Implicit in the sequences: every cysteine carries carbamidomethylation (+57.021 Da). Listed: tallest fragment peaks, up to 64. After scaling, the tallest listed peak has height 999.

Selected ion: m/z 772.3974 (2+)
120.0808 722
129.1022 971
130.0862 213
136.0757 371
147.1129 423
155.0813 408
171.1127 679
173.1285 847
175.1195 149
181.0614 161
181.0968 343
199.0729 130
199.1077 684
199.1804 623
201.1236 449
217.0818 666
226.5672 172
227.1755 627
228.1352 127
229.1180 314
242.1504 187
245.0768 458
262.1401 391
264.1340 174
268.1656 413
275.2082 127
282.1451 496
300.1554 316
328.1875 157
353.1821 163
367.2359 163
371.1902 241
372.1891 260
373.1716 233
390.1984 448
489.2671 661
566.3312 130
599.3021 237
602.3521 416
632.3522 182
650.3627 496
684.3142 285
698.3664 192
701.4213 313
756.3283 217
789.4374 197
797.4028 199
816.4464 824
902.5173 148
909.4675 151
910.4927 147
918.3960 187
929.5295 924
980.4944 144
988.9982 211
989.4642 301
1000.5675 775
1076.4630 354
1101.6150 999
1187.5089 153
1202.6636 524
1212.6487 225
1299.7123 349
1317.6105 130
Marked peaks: y1 +K = 147.1129 | y2 +D = 262.1401 | y3 +Q = 390.1984 | y4 +V = 489.2671 | y5 +I = 602.3521 | y6 +V = 701.4213 | y7 +D = 816.4464 | y8 +L = 929.5295 | y9 +A = 1000.5675 | y10 +T = 1101.6150 | y11 +T = 1202.6636 | y12 +P = 1299.7123 | y12(2+) = 650.3627 | b2 +DE = 245.0768 | y1-H2O = 129.1022 | y1-NH3 = 130.0862 | y3-H2O = 372.1891 | y3-NH3 = 373.1716 | a2 = 217.0818 | internal-PT-CO = 171.1127 | internal-PT-H2O = 181.0968 | internal-PT = 199.1077 | internal-LD-CO = 201.1236 | internal-VQ = 228.1352 | internal-LD = 229.1180 | internal-PTT-H2O = 282.1451 | internal-PTT = 300.1554 | internal-LDV = 328.1875 | internal-PTTA = 371.1902 | internal-PTTALD = 599.3021
Leading candidate: DEPTTALDVIVQDK - secure
PTMs: none
Chemical formula: C66H110N16O26
Calculated monoisotopic mass: 1542.7777 Da
Precursor error: +1.6 ppm
Protein: Oligopeptide/dipeptide ABC transporter, ATP-binding protein (Ferpe_1459, H9UDD5)
Measured neutral mass: 1542.780 Da
Order not shown by the fragments: D1-E2

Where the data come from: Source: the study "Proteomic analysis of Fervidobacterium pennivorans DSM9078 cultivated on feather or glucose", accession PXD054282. Species of origin: Fervidobacterium pennivorans DSM 9078. Sample conditions: strain: DSM 9078; genome: CP003260. Enzyme used for proteolysis: trypsin. The instrument used was Orbitrap Exploris 480.